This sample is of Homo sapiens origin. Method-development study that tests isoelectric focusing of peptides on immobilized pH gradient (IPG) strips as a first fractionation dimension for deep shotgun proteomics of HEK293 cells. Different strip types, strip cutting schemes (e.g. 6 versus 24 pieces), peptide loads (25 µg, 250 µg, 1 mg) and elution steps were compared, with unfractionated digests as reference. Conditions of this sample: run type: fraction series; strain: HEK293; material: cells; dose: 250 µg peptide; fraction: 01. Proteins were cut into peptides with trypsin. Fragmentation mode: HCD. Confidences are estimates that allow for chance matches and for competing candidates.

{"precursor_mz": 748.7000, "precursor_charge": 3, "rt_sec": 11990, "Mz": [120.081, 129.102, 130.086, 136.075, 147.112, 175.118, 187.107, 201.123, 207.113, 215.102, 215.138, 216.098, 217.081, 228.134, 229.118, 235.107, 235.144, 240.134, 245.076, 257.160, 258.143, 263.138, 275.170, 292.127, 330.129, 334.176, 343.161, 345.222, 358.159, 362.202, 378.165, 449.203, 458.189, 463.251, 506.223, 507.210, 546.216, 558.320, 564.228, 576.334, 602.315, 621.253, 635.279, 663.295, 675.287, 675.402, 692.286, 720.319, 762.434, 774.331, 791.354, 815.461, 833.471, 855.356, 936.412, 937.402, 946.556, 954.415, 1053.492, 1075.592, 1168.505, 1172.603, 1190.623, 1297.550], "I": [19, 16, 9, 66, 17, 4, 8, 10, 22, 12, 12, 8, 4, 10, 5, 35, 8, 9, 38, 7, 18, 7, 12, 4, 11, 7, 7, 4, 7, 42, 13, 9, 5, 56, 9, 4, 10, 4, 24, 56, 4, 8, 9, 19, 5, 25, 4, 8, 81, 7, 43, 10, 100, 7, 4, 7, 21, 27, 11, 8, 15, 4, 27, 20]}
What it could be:
1. YAVDDVQYVDEIASVLTSQK selected as M+1	probable
Molecular formula: C99H155N23O36 | Calculated monoisotopic mass: 2242.1005 Da | Share of listed intensity explained: 91% | From protein: Xaa-Pro dipeptidase (PEPD, P12955) | Residues: 121-140 | Protein's organism: Homo sapiens
Fragment ions: y1-18 129.102, y1-17 130.086, immonium Y 136.075, y1 147.112, internal-SV 187.107, a2 207.113, internal-VD 215.102, internal-LT 215.138, internal-SQ 216.098, internal-DE-28 217.081, internal-VQ 228.134, b2 235.107, internal-YV-28 235.144, internal-DE 245.076, y2-18 257.160, y2-17 258.143, internal-YV 263.138, y2 275.170, internal-QY 292.127, internal-VDD 330.129, b3 334.176, internal-DVQ 343.161, internal-DEI 358.159, y3 362.202, internal-YVD 378.165, b4 449.203, internal-DDVQ 458.189, y4 463.251, internal-DVQY 506.223, internal-YVDE 507.210, b5-18 546.216, y5-18 558.320, b5 564.228, y5 576.334, b6 663.295, y6 675.402, y7 762.434, b7-17 774.331, b7 791.354, y8-18 815.461, y8 833.471, b8-18 936.412, b8-17 937.402, y9 946.556, b8 954.415, b9 1053.492, y10 1075.592, b10 1168.505, y11-18 1172.603, y11 1190.623, b11 1297.550